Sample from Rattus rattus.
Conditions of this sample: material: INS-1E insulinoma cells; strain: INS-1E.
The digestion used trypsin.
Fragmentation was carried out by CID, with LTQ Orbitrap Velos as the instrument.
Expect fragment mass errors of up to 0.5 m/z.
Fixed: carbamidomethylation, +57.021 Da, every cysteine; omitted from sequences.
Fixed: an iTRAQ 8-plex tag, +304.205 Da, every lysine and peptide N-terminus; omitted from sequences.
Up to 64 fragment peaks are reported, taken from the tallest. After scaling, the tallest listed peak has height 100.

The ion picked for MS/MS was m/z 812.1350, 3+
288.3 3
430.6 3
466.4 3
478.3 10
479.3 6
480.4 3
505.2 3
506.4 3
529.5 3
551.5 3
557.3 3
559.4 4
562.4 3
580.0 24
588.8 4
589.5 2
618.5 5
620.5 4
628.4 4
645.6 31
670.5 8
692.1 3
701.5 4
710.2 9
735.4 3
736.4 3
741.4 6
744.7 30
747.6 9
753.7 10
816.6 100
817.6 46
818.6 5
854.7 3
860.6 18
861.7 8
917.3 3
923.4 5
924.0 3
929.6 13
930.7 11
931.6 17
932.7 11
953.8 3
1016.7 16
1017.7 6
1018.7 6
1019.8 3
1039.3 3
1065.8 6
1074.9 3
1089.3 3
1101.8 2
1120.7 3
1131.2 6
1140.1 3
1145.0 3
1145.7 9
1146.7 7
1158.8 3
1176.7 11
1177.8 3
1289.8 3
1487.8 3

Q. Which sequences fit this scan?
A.
1. SIIEIASTGIESLPVNFALR: very strong

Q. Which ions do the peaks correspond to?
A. 288.3 = y2, 506.4 = y4, 618.5 = b3, 620.5 = y5, 645.6 = b10^2+, 710.2 = b11^2+, 744.7 = b12-18^2+, 747.6 = b4, 753.7 = b12^2+, 816.6 = y7, 817.6 = y7 iso1, 860.6 = b5, 861.7 = b5 iso1, 929.6 = y8, 931.6 = b6, 932.7 = b6 iso1, 1016.7 = y9, 1017.7 = y9 iso1, 1101.8 = b8-18, 1145.7 = y10, 1146.7 = y10 iso1, 1176.7 = b9, 1177.8 = b9 iso1, 1289.8 = b10